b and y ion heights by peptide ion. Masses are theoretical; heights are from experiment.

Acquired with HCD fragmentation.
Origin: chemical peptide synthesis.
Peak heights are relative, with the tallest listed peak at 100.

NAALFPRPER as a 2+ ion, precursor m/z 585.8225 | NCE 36
mz=175.119, intensity=100, id=y1
mz=257.124, intensity=83, id=b3
mz=186.087, intensity=66, id=b2
mz=401.214, intensity=41, id=y3
mz=370.208, intensity=28, id=b4
mz=654.368, intensity=27, id=y5
mz=493.283, intensity=23, id=y8^2
mz=528.801, intensity=20, id=y9^2
mz=801.437, intensity=18, id=y6
mz=327.688, intensity=15, id=y5^2
mz=770.431, intensity=11, id=b7
mz=914.521, intensity=11, id=y7
mz=996.526, intensity=11, id=b9

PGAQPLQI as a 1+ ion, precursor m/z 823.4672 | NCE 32
mz=354.177, intensity=100, id=b4
mz=470.297, intensity=55, id=y4
mz=260.160, intensity=27, id=y2
mz=226.119, intensity=25, id=b3
mz=564.314, intensity=24, id=b6
mz=692.373, intensity=23, id=b7
mz=451.230, intensity=16, id=b5
mz=155.081, intensity=11, id=b2
mz=373.245, intensity=6, id=y3

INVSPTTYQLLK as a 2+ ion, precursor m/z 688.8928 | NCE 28
mz=228.134, intensity=100, id=b2
mz=963.551, intensity=92, id=y8
mz=1050.583, intensity=68, id=y9
mz=1149.651, intensity=34, id=y10
mz=327.203, intensity=29, id=b3
mz=482.279, intensity=17, id=y8^2
mz=414.235, intensity=14, id=b4
mz=1263.694, intensity=7, id=y11
mz=866.498, intensity=6, id=y7
mz=525.795, intensity=5, id=y9^2
mz=664.403, intensity=5, id=y5
mz=765.451, intensity=5, id=y6
mz=147.113, intensity=4, id=y1
mz=501.340, intensity=4, id=y4
mz=260.197, intensity=3, id=y2
mz=373.281, intensity=3, id=y3

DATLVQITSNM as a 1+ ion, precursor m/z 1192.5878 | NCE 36
mz=401.203, intensity=100, id=b4
mz=288.119, intensity=81, id=b3
mz=500.271, intensity=67, id=b5
mz=628.330, intensity=27, id=b6
mz=741.414, intensity=15, id=b7
mz=264.101, intensity=11, id=y2
mz=187.071, intensity=7, id=b2
mz=452.181, intensity=7, id=y4
mz=351.133, intensity=4, id=y3
mz=842.462, intensity=4, id=b8
mz=693.324, intensity=2, id=y6

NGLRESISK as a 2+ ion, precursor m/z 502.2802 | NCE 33
mz=234.145, intensity=100, id=y2
mz=770.416, intensity=86, id=b7
mz=147.113, intensity=67, id=y1
mz=657.331, intensity=67, id=b6
mz=857.448, intensity=58, id=b8
mz=445.259, intensity=16, id=y8^2
mz=441.257, intensity=12, id=b4
mz=172.072, intensity=11, id=b2
mz=570.299, intensity=11, id=b5
mz=889.510, intensity=11, id=y8
mz=434.261, intensity=6, id=y4
mz=719.405, intensity=6, id=y6
mz=285.156, intensity=5, id=b3
mz=329.169, intensity=5, id=b6^2
mz=347.229, intensity=4, id=y3
mz=832.489, intensity=4, id=y7
mz=429.227, intensity=3, id=b8^2
mz=563.304, intensity=3, id=y5
mz=416.748, intensity=2, id=y7^2

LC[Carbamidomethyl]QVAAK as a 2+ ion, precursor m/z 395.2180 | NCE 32
mz=676.345, intensity=100, id=y6
mz=289.187, intensity=43, id=y3
mz=516.314, intensity=34, id=y5
mz=147.113, intensity=33, id=y1
mz=388.255, intensity=33, id=y4
mz=218.150, intensity=25, id=y2
mz=274.122, intensity=23, id=b2
mz=338.676, intensity=8, id=y6^2
mz=402.181, intensity=4, id=b3

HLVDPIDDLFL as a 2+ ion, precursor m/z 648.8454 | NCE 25
mz=1018.520, intensity=100, id=b9
mz=905.436, intensity=70, id=b8
mz=279.170, intensity=39, id=y2
mz=453.222, intensity=16, id=b8^2
mz=509.764, intensity=14, id=b9^2
mz=1165.589, intensity=13, id=b10
mz=338.195, intensity=9, id=b6^2
mz=132.102, intensity=8, id=y1
mz=675.382, intensity=8, id=b6
mz=395.708, intensity=6, id=b7^2
mz=465.246, intensity=6, id=b4
mz=790.409, intensity=4, id=b7

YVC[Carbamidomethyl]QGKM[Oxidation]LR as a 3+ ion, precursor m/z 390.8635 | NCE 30
mz=454.726, intensity=100, id=y7^2
mz=620.355, intensity=48, id=y5
mz=504.260, intensity=40, id=y8^2
mz=748.413, intensity=24, id=y6
mz=435.238, intensity=14, id=y3
mz=175.119, intensity=13, id=y1
mz=288.203, intensity=9, id=y2
mz=263.139, intensity=6, id=b2
mz=374.710, intensity=5, id=y6^2
mz=563.333, intensity=5, id=y4
mz=310.681, intensity=4, id=y5^2
mz=908.444, intensity=3, id=y7

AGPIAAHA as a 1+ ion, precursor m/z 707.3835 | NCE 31
mz=227.114, intensity=100, id=y2
mz=618.336, intensity=56, id=b7
mz=298.151, intensity=40, id=y3
mz=481.277, intensity=33, id=b6
mz=369.188, intensity=31, id=y4
mz=410.240, intensity=22, id=b5
mz=226.119, intensity=12, id=b3
mz=579.325, intensity=11, id=y6

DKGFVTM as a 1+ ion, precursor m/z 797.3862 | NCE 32
mz=547.287, intensity=100, id=b5
mz=448.219, intensity=95, id=b4
mz=251.106, intensity=63, id=y2
mz=301.151, intensity=43, id=b3
mz=244.129, intensity=35, id=b2
mz=648.335, intensity=28, id=b6
mz=150.058, intensity=8, id=y1

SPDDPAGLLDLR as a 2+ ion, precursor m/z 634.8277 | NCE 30
mz=854.509, intensity=100, id=y8
mz=415.146, intensity=61, id=b4
mz=288.203, intensity=54, id=y2
mz=591.312, intensity=28, id=y11^2
mz=300.119, intensity=23, id=b3
mz=686.420, intensity=20, id=y6
mz=1084.563, intensity=18, id=y10
mz=185.092, intensity=17, id=b2
mz=427.758, intensity=17, id=y8^2
mz=969.536, intensity=17, id=y9
mz=757.457, intensity=14, id=y7
mz=516.314, intensity=9, id=y4
mz=981.452, intensity=7, id=b10
mz=403.230, intensity=6, id=y3
mz=583.236, intensity=5, id=b6
mz=629.398, intensity=5, id=y5
mz=175.119, intensity=4, id=y1
mz=753.341, intensity=4, id=b8
mz=485.272, intensity=3, id=y9^2
mz=512.199, intensity=2, id=b5
mz=640.257, intensity=2, id=b7
mz=866.425, intensity=1, id=b9

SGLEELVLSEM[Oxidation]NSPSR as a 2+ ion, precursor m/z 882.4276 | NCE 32
mz=1036.473, intensity=100, id=y9
mz=923.389, intensity=95, id=y8
mz=1135.541, intensity=57, id=y10
mz=516.230, intensity=46, id=b5
mz=629.314, intensity=45, id=b6
mz=359.204, intensity=42, id=y3
mz=258.145, intensity=33, id=b3
mz=387.187, intensity=31, id=b4
mz=728.383, intensity=25, id=b7
mz=836.357, intensity=24, id=y7
mz=1248.625, intensity=24, id=y11
mz=446.236, intensity=21, id=y4
mz=707.314, intensity=16, id=y6
mz=560.279, intensity=13, id=y5
mz=1377.668, intensity=13, id=y12
mz=175.119, intensity=10, id=y1
mz=262.151, intensity=5, id=y2
mz=1506.710, intensity=4, id=y13
mz=145.061, intensity=3, id=b2
mz=928.499, intensity=2, id=b9
mz=462.198, intensity=1, id=y8^2

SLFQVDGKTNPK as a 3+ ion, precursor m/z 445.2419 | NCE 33
mz=858.468, intensity=100, id=y8
mz=759.400, intensity=86, id=y7
mz=644.373, intensity=49, id=y6
mz=244.166, intensity=42, id=y2
mz=459.256, intensity=33, id=y4
mz=147.113, intensity=31, id=y1
mz=201.123, intensity=31, id=b2
mz=567.301, intensity=27, id=y10^2
mz=322.690, intensity=20, id=y6^2
mz=358.208, intensity=18, id=y3
mz=429.738, intensity=13, id=y8^2
mz=380.203, intensity=11, id=y7^2
mz=476.250, intensity=9, id=b4
mz=493.767, intensity=9, id=y9^2
mz=587.351, intensity=7, id=y5
mz=294.179, intensity=4, id=y5^2
mz=986.527, intensity=4, id=y9